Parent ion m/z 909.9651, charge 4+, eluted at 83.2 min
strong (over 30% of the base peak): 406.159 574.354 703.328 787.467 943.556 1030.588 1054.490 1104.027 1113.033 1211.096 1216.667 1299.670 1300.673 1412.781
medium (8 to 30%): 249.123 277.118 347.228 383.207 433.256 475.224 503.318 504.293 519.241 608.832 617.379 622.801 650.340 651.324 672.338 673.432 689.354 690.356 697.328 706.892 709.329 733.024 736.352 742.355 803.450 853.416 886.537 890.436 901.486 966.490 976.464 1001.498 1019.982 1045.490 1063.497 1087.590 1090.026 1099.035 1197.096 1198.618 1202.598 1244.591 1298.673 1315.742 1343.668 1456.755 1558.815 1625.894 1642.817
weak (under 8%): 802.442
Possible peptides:
1. (+26.02)-LGVHALSC(+57.02)HGWVLGEHGDSSVPVWSGVNVAGVSLK - 0.30
Observed mass: 3635.831 Da
Peak labels:
* 347.228 = y3
* 383.207 = internal PVW
* 433.256 = b4
* 503.318 = y5
* 504.293 = b5
* 574.354 = y6
* 608.832 = y12++
* 617.379 = b6
* 622.801 = b11++
* 672.338 = b12++
* 673.432 = y7
* 706.892 = y14++
* 709.329 = b20+++
* 742.355 = b21+++
* 787.467 = y8
* 886.537 = y9
* 890.436 = b16++
* 943.556 = y10
* 976.464 = b18++
* 1001.498 = b9
* 1019.982 = b19++
* 1030.588 = y11
* 1054.490 = b20-H2O++
* 1063.497 = b20++
* 1104.027 = b21-H2O++
* 1113.033 = b21++
* 1211.096 = b23++
* 1216.667 = y12
* 1244.591 = b11
* 1315.742 = y13
* 1343.668 = b12
* 1412.781 = y14
* 1456.755 = b13
* 1642.817 = b15

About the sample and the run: Organism: Mus musculus. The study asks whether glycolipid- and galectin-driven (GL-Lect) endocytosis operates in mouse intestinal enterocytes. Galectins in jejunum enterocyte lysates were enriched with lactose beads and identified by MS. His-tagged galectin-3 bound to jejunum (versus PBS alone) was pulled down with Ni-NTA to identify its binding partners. Conditions of this sample: strain: C57BL/6; material: jejunum enterocytes. Proteins were cut into peptides with trypsin. Frag. method: HCD.